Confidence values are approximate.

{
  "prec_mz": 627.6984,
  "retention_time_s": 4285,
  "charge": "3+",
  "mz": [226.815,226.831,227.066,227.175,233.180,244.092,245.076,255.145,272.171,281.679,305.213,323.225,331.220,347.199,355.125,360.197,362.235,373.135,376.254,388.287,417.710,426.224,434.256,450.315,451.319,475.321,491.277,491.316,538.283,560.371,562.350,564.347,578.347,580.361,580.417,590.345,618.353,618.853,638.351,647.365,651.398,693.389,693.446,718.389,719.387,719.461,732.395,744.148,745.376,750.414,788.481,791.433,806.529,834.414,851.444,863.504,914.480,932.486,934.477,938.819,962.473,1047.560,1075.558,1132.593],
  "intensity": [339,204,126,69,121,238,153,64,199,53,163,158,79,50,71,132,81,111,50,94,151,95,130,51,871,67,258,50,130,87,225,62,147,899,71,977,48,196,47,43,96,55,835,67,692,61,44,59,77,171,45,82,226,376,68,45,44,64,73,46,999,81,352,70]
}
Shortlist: {"[TMTpro]-EGVEDQLILEK[TMTpro]": "99%"}
Calculated monoisotopic mass: 1880.0752 Da
Error: -1.0 ppm
Explained intensity: 67%
Bonds covered: 10 of 10
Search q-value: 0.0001
Measured neutral mass: 1880.073 Da
Order taken from the database: none
Marked peaks: 227.066 is ED-H2O internal, 227.175 is LI internal, 244.092 is DQ internal, 245.076 is ED internal, 281.679 is y2-H2O²⁺, 305.213 is intact tag, 355.125 is EDQ-H2O internal, 373.135 is EDQ internal, 434.256 is b1, 451.319 is y1, 491.277 is b2, 562.350 is a3, 580.361 is y2, 590.345 is b3, 693.446 is y3, 719.387 is b4, 806.529 is y4, 834.414 is b5, 934.477 is a6, 962.473 is b6, 1047.560 is a7, 1075.558 is b7

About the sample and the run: Protease: trypsin. Run on Orbitrap Fusion Lumos.